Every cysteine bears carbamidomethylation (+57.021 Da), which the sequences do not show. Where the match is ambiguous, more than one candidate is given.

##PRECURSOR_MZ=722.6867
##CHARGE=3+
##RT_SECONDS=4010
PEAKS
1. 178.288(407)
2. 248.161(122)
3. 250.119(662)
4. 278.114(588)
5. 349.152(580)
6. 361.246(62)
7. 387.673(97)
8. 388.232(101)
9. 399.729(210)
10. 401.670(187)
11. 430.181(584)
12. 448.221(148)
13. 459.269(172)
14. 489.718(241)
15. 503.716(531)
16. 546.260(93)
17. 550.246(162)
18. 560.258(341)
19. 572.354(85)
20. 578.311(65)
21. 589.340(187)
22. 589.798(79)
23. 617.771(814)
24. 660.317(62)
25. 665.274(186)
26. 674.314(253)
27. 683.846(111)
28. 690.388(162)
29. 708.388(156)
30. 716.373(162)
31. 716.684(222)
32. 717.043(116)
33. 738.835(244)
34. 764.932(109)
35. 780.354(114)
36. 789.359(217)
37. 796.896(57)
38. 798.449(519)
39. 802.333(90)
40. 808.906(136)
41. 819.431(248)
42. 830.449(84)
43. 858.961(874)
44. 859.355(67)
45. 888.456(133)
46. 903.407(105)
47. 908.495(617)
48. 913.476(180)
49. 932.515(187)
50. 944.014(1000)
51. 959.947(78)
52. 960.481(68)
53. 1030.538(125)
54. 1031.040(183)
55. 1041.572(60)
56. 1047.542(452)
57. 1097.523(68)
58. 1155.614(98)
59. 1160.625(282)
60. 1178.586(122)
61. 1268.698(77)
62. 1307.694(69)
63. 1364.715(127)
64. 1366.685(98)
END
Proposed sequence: RFMDDHGFLDIETPMLTK (secure, 99%)
Calculated monoisotopic mass: 2165.0285 Da
Error: +4.5 ppm
Intensity explained: 42%
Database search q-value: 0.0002
Species: Escherichia coli
Residues whose order the peaks leave open: R1-D4, P14-M15, T17-K18
Peak labels: 248.161 = y2, 361.246 = y3, 401.670 = b6^2+, 430.181 = b7^2+, 503.716 = b8^2+, 550.246 = b4, 560.258 = b9^2+, 589.340 = y5, 617.771 = b10^2+, 665.274 = b5, 674.314 = b11^2+, 690.388 = y6, 716.684 = prec-H2O^3+, 738.835 = b12^2+, 780.354 = b13-H2O^2+, 789.359 = b13^2+, 802.333 = b6, 808.906 = y14^2+, 819.431 = y7, 859.355 = b7, 903.407 = b15^2+, 932.515 = y8, 959.947 = b16^2+, 1047.542 = y9, 1160.625 = y10, 1307.694 = y11, 1364.715 = y12
Probably mixed in: NYAVGMLFLNKDPELAAAAR/3 at m/z 722.05, with 278.114 = b2, 349.152 = b3, 388.232 = y4, 448.221 = b4, 459.269 = y5, 572.354 = y6, 798.449 = y8, 913.476 = y9, 1041.572 = y10, 1155.614 = y11, 1268.698 = y12, 1366.685 = b12

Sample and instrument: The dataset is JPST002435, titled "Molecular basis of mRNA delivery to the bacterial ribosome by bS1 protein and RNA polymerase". Biological source: Escherichia coli. Sample conditions: fraction: peptide SEC fraction 8. Cleaved with trypsin. Run on Orbitrap Fusion Lumos, fragmented with HCD.